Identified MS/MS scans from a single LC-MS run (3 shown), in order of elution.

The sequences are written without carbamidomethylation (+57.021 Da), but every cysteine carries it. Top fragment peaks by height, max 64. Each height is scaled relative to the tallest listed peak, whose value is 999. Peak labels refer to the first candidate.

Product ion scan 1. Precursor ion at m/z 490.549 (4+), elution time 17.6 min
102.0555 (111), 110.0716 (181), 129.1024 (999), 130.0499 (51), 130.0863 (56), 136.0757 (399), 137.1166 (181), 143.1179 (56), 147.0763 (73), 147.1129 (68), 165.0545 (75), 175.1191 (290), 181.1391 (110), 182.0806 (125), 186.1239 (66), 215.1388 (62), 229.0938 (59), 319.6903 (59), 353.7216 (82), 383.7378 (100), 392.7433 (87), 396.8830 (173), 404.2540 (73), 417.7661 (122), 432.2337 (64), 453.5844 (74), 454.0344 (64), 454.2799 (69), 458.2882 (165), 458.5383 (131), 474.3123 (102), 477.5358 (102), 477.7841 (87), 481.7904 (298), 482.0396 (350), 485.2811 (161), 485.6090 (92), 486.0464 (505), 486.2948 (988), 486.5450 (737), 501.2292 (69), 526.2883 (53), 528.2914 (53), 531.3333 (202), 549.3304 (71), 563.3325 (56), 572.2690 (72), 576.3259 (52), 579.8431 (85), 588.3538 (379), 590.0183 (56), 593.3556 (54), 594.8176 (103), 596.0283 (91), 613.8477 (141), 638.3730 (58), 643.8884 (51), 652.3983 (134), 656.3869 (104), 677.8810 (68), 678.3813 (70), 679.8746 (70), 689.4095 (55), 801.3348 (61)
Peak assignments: y1 = 175.1191; y4 = 593.3556; y5^2+ = 353.7216; y6^2+ = 417.7661; y7^2+ = 474.3123; y8^2+ = 531.3333; y9^2+ = 588.3538; y10^2+ = 652.3983; y14^4+ = 458.2882; b4 = 528.2914; b5 = 656.3869; b6^2+ = 392.7433; b9^2+ = 563.3325; y4-NH3 = 576.3259; y5-NH3 = 689.4095; y9-NH3^2+ = 579.8431; y10-NH3^2+ = 643.8884; b5-H2O = 638.3730; b5-H2O^2+ = 319.6903; b6-H2O^2+ = 383.7378; a1 = 102.0555; precursor-H2O^4+ = 486.0464; precursor-NH3^4+ = 486.2948; internal NN = 229.0938; internal KKNN = 485.2811; Imm-Y = 136.0757; y14^4+ isotope = 458.5383; precursor-NH3^4+ isotope = 486.5450
Candidate: ENRKKKNNIKLYVRR
Conf.: 99%
Molecular formula: C85H151N31O22 | Monoisotopic mass: 1958.1650 Da | Protein's organism: Homo sapiens

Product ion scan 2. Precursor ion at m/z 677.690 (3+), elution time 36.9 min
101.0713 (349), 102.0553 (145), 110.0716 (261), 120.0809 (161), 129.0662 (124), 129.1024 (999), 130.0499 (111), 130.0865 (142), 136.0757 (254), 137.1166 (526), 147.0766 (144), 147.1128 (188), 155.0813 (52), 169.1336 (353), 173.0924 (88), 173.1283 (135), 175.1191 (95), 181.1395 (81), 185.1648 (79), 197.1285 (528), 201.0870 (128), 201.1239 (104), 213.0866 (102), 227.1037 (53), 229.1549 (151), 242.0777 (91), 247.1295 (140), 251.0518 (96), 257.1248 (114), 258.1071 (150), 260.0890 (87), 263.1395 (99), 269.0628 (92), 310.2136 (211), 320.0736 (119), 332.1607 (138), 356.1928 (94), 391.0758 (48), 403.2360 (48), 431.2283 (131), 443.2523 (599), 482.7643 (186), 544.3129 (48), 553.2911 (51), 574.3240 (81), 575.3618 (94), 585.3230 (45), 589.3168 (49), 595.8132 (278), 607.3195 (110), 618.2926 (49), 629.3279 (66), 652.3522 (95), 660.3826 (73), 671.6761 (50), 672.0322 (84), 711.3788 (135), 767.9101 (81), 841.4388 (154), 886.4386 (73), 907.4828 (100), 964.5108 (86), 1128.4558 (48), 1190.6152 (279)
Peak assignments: y1 = 147.1128; y6 = 574.3240; y7 = 711.3788; y7^2+ = 356.1928; y10 = 964.5108; y10^2+ = 482.7643; y12 = 1190.6152; y12^2+ = 595.8132; y13^2+ = 652.3522; b2 = 129.0662; b3 = 257.1248; b8 = 841.4388; b18^2+ = 886.4386; y1-H2O = 129.1024; y1-NH3 = 130.0865; a2 = 101.0713; precursor-H2O^3+ = 671.6761; internal EGA = 258.1071; Imm-E = 102.0553; Imm-H = 110.0716
Candidate: AGQEDVKLPEGPVHEGAGLK
Conf.: 99%
Molecular formula: C88H143N25O30 | Monoisotopic mass: 2030.0433 Da | Protein's organism: Homo sapiens

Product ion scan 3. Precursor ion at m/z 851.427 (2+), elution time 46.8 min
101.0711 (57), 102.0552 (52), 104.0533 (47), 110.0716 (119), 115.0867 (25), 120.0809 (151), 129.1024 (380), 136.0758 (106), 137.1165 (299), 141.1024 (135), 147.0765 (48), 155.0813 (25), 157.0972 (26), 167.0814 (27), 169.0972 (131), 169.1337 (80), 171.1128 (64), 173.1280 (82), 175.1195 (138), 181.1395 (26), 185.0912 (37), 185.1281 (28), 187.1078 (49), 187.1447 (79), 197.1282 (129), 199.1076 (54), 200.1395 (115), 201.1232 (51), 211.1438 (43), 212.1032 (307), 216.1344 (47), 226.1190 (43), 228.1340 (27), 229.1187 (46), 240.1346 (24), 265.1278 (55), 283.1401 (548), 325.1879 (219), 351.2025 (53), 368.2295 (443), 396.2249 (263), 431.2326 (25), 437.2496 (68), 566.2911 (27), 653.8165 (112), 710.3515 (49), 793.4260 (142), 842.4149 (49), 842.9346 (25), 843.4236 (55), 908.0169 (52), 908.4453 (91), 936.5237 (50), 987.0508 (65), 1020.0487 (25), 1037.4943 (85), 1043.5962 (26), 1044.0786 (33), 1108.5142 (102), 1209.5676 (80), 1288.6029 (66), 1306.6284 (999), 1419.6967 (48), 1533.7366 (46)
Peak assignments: y1 = 175.1195; y3 = 437.2496; y4 = 566.2911; y6 = 793.4260; y7 = 908.4453; y8 = 1037.4943; y9 = 1108.5142; y10 = 1209.5676; y11 = 1306.6284; y11^2+ = 653.8165; y12 = 1419.6967; y12^2+ = 710.3515; y13 = 1533.7366; b2 = 169.0972; b3 = 283.1401; b4 = 396.2249; y11-H2O = 1288.6029; b3-H2O = 265.1278; a2 = 141.1024; a4 = 368.2295; precursor-H2O^2+ = 842.4149; internal PT-CO = 171.1128; internal PT = 199.1076; internal NL-CO = 200.1395; internal LP = 211.1438; internal PN = 212.1032; internal NL = 228.1340; internal PNL = 325.1879; Imm-E = 102.0552; Imm-Y = 136.0758
Candidate: APNLPTAEDNLEYVR
Conf.: 99%
Molecular formula: C74H116N20O26 | Monoisotopic mass: 1700.8370 Da | Protein's organism: Homo sapiens

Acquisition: In terms of species, the sample is from Homo sapiens. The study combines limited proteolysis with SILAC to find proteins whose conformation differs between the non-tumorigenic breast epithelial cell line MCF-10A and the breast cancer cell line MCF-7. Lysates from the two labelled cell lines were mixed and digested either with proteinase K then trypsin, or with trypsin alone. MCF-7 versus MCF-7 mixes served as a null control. Conditions of this sample: material: cell lysate; method: SILAC, Q Exactive; silac pair: MCF-10A vs MCF-7. Tandem mass spectra were obtained by HCD.